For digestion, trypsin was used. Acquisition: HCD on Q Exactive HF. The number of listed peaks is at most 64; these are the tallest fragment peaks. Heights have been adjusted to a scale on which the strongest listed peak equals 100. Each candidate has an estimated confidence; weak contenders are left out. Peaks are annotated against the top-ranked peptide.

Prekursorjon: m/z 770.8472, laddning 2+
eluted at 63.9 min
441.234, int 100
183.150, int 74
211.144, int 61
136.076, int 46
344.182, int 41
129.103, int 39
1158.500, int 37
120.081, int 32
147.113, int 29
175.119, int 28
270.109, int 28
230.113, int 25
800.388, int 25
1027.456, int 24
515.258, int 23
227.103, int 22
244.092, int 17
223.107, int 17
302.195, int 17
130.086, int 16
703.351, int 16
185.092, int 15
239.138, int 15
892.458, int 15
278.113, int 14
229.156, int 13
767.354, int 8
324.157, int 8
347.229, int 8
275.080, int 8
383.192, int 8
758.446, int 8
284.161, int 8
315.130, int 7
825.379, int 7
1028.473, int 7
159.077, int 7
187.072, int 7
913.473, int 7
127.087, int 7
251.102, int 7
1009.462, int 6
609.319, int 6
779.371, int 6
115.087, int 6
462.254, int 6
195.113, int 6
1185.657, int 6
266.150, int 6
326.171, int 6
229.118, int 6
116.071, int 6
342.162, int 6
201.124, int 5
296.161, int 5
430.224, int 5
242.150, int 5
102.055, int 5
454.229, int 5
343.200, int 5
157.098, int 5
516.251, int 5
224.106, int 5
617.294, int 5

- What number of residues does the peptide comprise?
  14 residues in total.

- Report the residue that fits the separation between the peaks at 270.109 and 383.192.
  It works out to 113.083, which fits leucine or isoleucine (L/I) (residue mass 113.084).

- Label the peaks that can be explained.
  immonium E 102.055
immonium F 120.081
y1-H2O 129.103
y1-NH3 130.086
y1 147.113
b3 270.109
y3 347.229
b4 383.192
y4 462.254
y5 609.319
y9-H2O 1009.462
y9 1027.456
y10 1158.500

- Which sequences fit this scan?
  GDPIMSDSEFDSLK - 99%

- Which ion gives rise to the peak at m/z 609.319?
  Assignment for m/z 609.319: y5, i.e. the last 5 residues (FDSLK), charge 1+.

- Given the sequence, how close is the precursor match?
  Calculated m/z 770.8454 implies an error of +2.3 ppm.

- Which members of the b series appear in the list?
  b3 and b4.

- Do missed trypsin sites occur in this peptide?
  Count: 0.